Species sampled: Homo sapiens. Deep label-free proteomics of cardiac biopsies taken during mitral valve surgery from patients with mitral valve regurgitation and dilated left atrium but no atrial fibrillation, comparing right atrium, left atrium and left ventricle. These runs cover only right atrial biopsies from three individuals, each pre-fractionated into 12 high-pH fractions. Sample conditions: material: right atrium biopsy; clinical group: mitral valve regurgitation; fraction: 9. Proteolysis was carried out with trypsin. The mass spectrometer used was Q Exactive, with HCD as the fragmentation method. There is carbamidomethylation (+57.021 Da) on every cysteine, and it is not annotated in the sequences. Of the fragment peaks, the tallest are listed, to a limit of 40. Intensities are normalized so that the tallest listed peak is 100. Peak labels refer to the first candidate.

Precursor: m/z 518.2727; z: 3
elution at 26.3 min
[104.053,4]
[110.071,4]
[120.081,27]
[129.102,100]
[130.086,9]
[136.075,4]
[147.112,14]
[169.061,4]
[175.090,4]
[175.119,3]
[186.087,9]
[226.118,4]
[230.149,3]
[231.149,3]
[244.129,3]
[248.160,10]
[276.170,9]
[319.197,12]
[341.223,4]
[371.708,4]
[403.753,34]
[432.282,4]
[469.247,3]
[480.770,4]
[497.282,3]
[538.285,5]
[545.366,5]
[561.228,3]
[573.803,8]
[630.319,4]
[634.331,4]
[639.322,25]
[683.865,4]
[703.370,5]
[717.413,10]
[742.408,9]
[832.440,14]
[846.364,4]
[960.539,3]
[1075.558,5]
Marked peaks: 147.112 = y1, 248.160 = y2, 319.197 = y3, 432.282 = y4, 545.366 = y5, 717.413 = y7, 832.440 = y8, 960.539 = y9, 480.770 = y9(2+), 1075.558 = y10, 538.285 = y10(2+), 573.803 = y11(2+), 639.322 = y12(2+), 703.370 = y13(2+), 469.247 = y13(3+), 276.170 = b2, 129.102 = y1-H2O, 130.086 = y1-NH3, 230.149 = y2-H2O, 630.319 = y12-H2O(2+), 244.129 = int(DK), 104.053 = M immonium, 120.081 = F immonium
Candidate peptides:
1. FKMADKDGDLIATK	0.99
Elemental formula: C68H113N17O22S; Precursor error: -0.3 ppm; Bond coverage: 12 of 13; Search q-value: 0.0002; Organism: Homo sapiens; Observed mass: 1551.796 Da; Order taken from the database: G8-D9